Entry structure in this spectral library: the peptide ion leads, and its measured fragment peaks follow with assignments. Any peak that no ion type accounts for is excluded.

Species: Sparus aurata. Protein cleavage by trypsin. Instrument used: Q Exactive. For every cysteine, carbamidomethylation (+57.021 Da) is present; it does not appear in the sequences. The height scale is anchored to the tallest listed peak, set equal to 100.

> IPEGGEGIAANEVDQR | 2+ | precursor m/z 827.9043
175.118 ... 29.5 (y1+) | 183.148 ... 20.7 (a2+) | 211.143 ... 18.9 (b2+) | 244.091 ... 14.6 (EGG internal) | 284.123 ... 12.5 (PEG internal) | 303.176 ... 98.7 (y2+) | 340.185 ... 11.3 (b3+) | 341.144 ... 15.6 (PEGG internal) | 470.186 ... 13.4 (PEGGE internal) | 517.273 ... 10.4 (y4+) |
612.298 ... 18.6 (a7+) | 640.293 ... 20.1 (b7+) | 760.355 ... 18.1 (y6+) | 771.359 ... 100.0 (y15++) | 819.392 ... 10.6 (precursor-NH3++) | 831.392 ... 33.0 (y7+) | 902.428 ... 82.9 (y8+) | 1015.509 ... 12.9 (y9+) | 1072.533 ... 50.9 (y10+) | 1201.577 ... 10.2 (y11+) |
1258.595 ... 12.8 (y12+) | 1315.621 ... 46.3 (y13+) | 1444.657 ... 33.4 (y14+)
Conf.: confident

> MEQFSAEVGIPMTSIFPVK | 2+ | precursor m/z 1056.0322
147.113 ... 14.2 (y1+) | 229.100 ... 7.7 (PM internal) | 240.097 ... 15.0 (EQ-H2O internal) | 258.109 ... 11.5 (EQ internal) | 261.090 ... 19.7 (b2+) | 330.149 ... 11.5 (PMT internal) | 343.234 ... 21.2 (y3+) | 389.149 ... 33.2 (b3+) | 417.178 ... 17.6 (PMTS internal) | 490.302 ... 29.1 (y4+) |
530.262 ... 10.1 (PMTSI internal) | 1019.557 ... 100.0 (y9+) | 1132.647 ... 12.0 (y10+) | 1189.666 ... 42.9 (y11+) | 1288.730 ... 25.4 (y12+) | 1488.808 ... 27.0 (y14+) | 1575.844 ... 10.1 (y15+)
Conf.: confident